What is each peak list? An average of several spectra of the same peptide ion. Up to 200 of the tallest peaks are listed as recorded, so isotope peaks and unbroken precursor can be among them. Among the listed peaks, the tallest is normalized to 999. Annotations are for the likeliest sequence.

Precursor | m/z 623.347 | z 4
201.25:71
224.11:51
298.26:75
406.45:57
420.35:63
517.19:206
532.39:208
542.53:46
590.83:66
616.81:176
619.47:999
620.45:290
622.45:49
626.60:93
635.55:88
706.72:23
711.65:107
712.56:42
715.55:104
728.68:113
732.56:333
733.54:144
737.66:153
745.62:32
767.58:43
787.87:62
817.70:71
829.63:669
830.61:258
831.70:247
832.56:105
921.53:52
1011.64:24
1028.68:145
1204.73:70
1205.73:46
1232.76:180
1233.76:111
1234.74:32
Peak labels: 532.39 y4, 619.47 y5 +S, 732.56 y6 +L, 829.63 y7 +P, 921.53 b8, 1232.76 b11 +PTI, 616.81 b11 2+, 737.66 b14 2+ +PGS, 787.87 b15 2+ +T, 715.55 y6-NH3, 728.68 b14-H2O 2+ or y14-NH3 2+, 620.45 y5 isotope, 733.54 y6 isotope, 830.61 y7 isotope, 1233.76 b11 isotope
Best hit: GFPVNHLRPTIPGSTSPLSIMIR 90%
PTMs: none; Share of listed intensity explained: 68%; Backbone bonds with an ion: 8 of 22

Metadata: Sampled organism(s): Zea mays. Fragmentation technique: HCD. Fragment m/z values are accurate only to about 0.5.